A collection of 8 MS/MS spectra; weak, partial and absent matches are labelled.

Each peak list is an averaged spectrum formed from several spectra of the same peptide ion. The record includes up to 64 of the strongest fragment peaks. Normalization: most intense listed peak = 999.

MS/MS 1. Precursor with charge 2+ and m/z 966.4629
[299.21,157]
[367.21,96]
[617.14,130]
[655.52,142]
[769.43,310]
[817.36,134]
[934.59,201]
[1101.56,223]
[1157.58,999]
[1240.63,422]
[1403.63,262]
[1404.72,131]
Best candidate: DSVGAVVM[+15.9949]GPYADL[+6.0201]AEGMK
Assignment confidence: tentative, 60%
What each peak is:
* 769.43 = y7
* 1157.58 = y11
* 1403.63 = y13
* 1404.72 = y13 M+1

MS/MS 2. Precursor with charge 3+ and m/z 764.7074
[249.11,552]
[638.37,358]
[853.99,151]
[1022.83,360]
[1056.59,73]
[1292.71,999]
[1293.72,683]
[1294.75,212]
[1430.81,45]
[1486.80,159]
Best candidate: M[+15.9949]TNPQFAGHPFGTTVTAETLR
Assignment confidence: tentative, 60%
What each peak is:
* 1292.71 = y12
* 1486.80 = y14
* 1022.83 = y19++
* 249.11 = b2
* 1293.72 = y12 M+1

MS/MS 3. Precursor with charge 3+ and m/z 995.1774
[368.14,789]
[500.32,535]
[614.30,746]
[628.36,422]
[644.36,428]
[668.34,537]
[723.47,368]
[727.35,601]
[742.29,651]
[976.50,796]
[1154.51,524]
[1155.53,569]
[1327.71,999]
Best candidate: AVAEGANM[+15.9949]PTTIEATELFQQAGVL[+6.0201]FAPGK
Assignment confidence: tentative, 60%
What each peak is:
* 742.29 = b8-H2O
* 1154.51 = b12-H2O
* 1155.53 = b12-NH3

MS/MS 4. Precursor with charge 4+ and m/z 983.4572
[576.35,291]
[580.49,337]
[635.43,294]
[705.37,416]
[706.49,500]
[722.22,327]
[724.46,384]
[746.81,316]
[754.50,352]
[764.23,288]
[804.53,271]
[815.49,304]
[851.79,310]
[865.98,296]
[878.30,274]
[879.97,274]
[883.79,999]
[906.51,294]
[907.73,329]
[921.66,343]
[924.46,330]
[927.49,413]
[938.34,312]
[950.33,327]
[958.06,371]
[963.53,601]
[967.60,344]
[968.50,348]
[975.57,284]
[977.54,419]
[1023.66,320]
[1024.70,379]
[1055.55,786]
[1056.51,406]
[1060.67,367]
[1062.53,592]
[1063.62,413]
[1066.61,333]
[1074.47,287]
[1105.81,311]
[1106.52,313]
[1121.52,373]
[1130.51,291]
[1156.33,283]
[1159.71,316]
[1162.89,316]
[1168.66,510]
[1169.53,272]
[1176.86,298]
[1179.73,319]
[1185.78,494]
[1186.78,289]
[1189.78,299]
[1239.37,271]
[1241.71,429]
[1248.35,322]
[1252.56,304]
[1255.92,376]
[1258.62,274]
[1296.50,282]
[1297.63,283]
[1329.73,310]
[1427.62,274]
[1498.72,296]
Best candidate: APQYVFEAGVPVFGVC[+57.0215]YGMQTMAMQLGGHVEASNER
Assignment confidence: firm, 99%
What each peak is:
* 576.35 = y5
* 705.37 = y6
* 804.53 = y7
* 1055.55 = y10
* 1168.66 = y11
* 1427.62 = y13
* 1498.72 = y14
* 865.98 = y16++
* 1105.81 = y20++
* 1185.78 = y21++
* 706.49 = b6
* 906.51 = b8
* 963.53 = b9
* 1062.53 = b10
* 1159.71 = b11
* 1258.62 = b12
* 1252.56 = b23++
* 1056.51 = y10 M+1
* 1063.62 = b10 M+1
* 1169.53 = y11 M+1

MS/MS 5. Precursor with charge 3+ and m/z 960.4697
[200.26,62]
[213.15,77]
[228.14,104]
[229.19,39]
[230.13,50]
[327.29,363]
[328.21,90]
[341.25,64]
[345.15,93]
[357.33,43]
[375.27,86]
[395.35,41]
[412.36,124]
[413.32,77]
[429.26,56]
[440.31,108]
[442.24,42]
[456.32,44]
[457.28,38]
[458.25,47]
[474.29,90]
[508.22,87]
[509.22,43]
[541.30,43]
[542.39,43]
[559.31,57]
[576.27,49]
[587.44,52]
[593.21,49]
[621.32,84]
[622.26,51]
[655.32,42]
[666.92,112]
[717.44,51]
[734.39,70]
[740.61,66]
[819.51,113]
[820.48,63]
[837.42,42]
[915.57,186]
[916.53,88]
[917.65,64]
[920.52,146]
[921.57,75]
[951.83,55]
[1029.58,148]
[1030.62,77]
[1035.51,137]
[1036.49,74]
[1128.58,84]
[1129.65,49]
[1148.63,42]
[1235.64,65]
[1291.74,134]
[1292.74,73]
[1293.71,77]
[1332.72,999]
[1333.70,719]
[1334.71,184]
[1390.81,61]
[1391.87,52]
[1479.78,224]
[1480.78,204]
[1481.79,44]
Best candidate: NDDYLILDAVN[+0.9840]NQVYVNPTNEVIDK
Assignment confidence: tentative, 55%
Runners-up: NDDYLILDAVNN[+0.9840]QVYVNPTNEVIDK [tentative, 45%]
Same sequence; the site is what is uncertain.
What each peak is for the first candidate:
* 375.27 = y3
* 474.29 = y4
* 717.44 = y6
* 915.57 = y8
* 458.25 = y8++
* 1029.58 = y9
* 1128.58 = y10
* 1291.74 = y11
* 1390.81 = y12
* 230.13 = b2
* 345.15 = b3
* 508.22 = b4
* 621.32 = b5
* 734.39 = b6
* 357.33 = y3-H2O
* 456.32 = y4-H2O
* 213.15 = b2-NH3
* 327.29 = b3-H2O
* 819.51 = a7
* 916.53 = y8 M+1
* 1030.62 = y9 M+1
* 1129.65 = y10 M+1
* 1292.74 = y11 M+1
* 1391.87 = y12 M+1

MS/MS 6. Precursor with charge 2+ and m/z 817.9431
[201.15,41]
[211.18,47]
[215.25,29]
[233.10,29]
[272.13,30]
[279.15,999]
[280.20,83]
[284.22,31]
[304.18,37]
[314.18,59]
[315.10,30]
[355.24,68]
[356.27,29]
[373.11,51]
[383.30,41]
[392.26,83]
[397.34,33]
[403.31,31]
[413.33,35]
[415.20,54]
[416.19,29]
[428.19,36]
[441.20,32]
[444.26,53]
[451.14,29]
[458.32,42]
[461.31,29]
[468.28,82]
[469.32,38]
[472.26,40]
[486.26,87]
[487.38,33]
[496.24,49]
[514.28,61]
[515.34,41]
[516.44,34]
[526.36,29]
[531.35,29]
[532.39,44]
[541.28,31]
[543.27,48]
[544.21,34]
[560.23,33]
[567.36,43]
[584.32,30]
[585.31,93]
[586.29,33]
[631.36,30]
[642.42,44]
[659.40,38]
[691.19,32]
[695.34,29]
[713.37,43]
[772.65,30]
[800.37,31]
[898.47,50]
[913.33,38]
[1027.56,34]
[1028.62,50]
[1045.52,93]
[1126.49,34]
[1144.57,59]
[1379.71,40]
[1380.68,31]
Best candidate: AAETLVQQGFVVLPY
Assignment confidence: firm, 99%
What each peak is:
* 279.15 = y2
* 392.26 = y3
* 272.13 = b3
* 373.11 = b4
* 486.26 = b5
* 585.31 = b6
* 713.37 = b7
* 898.47 = b9
* 1045.52 = b10
* 1144.57 = b11
* 355.24 = b4-H2O
* 468.28 = b5-H2O
* 567.36 = b6-H2O
* 695.34 = b7-H2O
* 1027.56 = b10-H2O
* 1126.49 = b11-H2O
* 458.32 = a5
* 487.38 = b5 M+1
* 586.29 = b6 M+1

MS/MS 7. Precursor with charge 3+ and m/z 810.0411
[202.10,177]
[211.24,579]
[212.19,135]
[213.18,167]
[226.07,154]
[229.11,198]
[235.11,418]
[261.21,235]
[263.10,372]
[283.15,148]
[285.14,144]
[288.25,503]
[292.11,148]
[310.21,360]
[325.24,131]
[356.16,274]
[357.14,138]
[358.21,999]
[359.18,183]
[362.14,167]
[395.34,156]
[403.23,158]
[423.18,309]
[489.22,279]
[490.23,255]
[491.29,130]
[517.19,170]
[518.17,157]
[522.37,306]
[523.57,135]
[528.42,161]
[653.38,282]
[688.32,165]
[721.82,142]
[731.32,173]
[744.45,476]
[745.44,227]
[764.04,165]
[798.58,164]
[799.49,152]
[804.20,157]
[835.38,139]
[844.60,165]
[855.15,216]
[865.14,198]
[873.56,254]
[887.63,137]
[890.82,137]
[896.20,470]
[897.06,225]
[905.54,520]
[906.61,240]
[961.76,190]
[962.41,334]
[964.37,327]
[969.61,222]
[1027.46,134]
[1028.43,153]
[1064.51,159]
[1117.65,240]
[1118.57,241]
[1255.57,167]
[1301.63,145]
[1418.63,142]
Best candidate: IC[+57.0215]N[+0.9840]ELGFEYQYPDPLVMPLE
Assignment confidence: firm, 99%
What each peak is:
* 261.21 = y2
* 358.21 = y3
* 489.22 = y4
* 798.58 = y7
* 1301.63 = y11
* 688.32 = b6
* 835.38 = b7
* 964.37 = b8
* 1255.57 = b10
* 1418.63 = b11
* 804.20 = p-H2O+++
* 359.18 = y3 M+1

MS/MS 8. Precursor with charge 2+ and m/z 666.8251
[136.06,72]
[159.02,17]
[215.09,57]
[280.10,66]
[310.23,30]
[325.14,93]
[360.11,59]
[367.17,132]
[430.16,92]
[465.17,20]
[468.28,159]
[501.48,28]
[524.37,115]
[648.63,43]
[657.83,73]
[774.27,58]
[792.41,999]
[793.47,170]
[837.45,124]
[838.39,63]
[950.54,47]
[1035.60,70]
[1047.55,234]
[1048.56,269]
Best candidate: Q[-17.0265]SVDQPVQTGYK
Assignment confidence: good, 90%
What each peak is:
* 310.23 = y2
* 367.17 = y3
* 468.28 = y4
* 792.41 = y7
* 1035.60 = y9
* 280.10 = b3-H2O
* 524.37 = b5-NH3
* 837.45 = a8
* 657.83 = p-H2O++
* 136.06 = imm Y
* 793.47 = y7 M+1

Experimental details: The biological source of the sample is Escherichia coli. Fragmentation = HCD. Fragment m/z values are accurate only to about 0.5.